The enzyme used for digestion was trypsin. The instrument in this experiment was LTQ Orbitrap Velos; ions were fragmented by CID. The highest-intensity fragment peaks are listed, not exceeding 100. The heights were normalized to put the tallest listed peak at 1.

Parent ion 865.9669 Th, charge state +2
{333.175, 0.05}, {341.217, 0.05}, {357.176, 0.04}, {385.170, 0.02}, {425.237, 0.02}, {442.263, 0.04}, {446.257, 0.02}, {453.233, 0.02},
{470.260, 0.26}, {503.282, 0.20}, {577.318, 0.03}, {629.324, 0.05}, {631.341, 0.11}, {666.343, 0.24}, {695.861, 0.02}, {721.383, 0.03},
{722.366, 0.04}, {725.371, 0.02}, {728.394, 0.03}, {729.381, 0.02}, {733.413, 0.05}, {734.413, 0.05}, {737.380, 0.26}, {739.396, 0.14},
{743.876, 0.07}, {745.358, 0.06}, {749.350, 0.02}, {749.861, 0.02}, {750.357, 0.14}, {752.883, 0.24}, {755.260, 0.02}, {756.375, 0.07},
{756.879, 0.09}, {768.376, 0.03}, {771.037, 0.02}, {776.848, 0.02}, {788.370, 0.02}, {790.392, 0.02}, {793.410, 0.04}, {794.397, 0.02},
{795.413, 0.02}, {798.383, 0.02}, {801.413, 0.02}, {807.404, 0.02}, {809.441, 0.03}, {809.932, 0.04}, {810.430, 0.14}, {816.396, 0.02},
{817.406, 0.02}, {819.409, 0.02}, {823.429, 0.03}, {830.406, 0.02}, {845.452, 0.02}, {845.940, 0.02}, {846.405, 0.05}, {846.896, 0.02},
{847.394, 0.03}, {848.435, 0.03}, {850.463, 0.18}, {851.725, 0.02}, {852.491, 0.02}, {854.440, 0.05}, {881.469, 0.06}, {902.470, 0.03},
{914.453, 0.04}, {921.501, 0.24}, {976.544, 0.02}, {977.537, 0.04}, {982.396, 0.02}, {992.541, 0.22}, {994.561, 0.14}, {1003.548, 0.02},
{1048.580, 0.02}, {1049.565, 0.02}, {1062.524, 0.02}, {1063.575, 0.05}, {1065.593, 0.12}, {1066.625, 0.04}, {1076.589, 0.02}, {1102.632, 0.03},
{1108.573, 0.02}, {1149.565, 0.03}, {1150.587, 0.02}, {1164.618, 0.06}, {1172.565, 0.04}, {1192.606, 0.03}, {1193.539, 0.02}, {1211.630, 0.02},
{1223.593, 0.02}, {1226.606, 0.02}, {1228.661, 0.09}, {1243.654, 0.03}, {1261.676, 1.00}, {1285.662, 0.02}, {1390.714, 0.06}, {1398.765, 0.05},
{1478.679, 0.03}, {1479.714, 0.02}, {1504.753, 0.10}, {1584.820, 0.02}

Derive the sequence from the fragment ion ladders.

The precursor, m/z 865.9669 with charge state 2+, has neutral mass 1729.919 Da.

y series, read from the C-terminus, starting from water plus a proton (19.018):
y ion 333.175: +314.157 = perhaps K + W, or Q + W (order unknown)
y ion 446.257: +113.082 = L/I
y ion 503.282: +57.025 = G
y ion 666.343: +163.061 = Y
y ion 737.380: +71.037 = A
y ion 850.463: +113.083 = L/I
y ion 921.501: +71.038 = A
y ion 992.541: +71.040 = A
y ion 1063.575: +71.034 = A
y ion 1164.618: +101.043 = T
y ion 1261.676: +97.058 = P
y ion 1390.714: +129.038 = E
y ion 1504.753: +114.039 = N
Delta (MH+ - last y): 226.17 = possibly L/I + L/I

b ladder (N-terminus first), start = proton (1.007):
b ion 341.217: +340.210 = an open gap
b ion 470.260: +129.043 = E
b ion 739.396: +269.136 = an open gap
b ion 810.430: +71.034 = A
b ion 881.469: +71.039 = A
b ion 994.561: +113.092 = L/I
b ion 1065.593: +71.032 = A
b ion 1228.661: +163.068 = Y
b ion 1398.765: +170.104 = perhaps A + V, or G + L/I (order unknown)
b ion 1584.820: +186.055 = perhaps A + D, or E + G (order unknown)
Delta (MH+ - H2O - last b): 128.10 = K

These steps get as far as (226.17 Da)NEPTAAALAYGL(186.055 Da)K, leaving the gaps open. I and L are not distinguished.

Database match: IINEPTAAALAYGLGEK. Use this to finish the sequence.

Gap 226.17 -> II (226.168)
Gap 186.055 -> GE (186.064)
Its calculated mass is 1729.925 Da, and the precursor gives 1729.919.

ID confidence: 0.99
Fragment matches: 333.175 (y3); 341.217 (b3); 357.176 (internal INE); 442.263 (a4); 446.257 (y4); 453.233 (b4-NH3); 470.260 (b4); 503.282 (y5); 631.341 (y13++); 666.343 (y6); 695.861 (y14++); 721.383 (b7-H2O); 722.366 (b7-NH3); 737.380 (y7); 739.396 (b7); 743.876 (y15-H2O++); 752.883 (y15++); 793.410 (b8-NH3); 810.430 (b8); 850.463 (y8); 881.469 (b9); 921.501 (y9); 976.544 (b10-H2O); 977.537 (b10-NH3); 992.541 (y10); 994.561 (b10); 1063.575 (y11); 1065.593 (b11); 1164.618 (y12); 1211.630 (b12-NH3); 1228.661 (b12); 1243.654 (y13-H2O); 1261.676 (y13); 1285.662 (b13); 1390.714 (y14); 1398.765 (b14); 1504.753 (y15); 1584.820 (b16)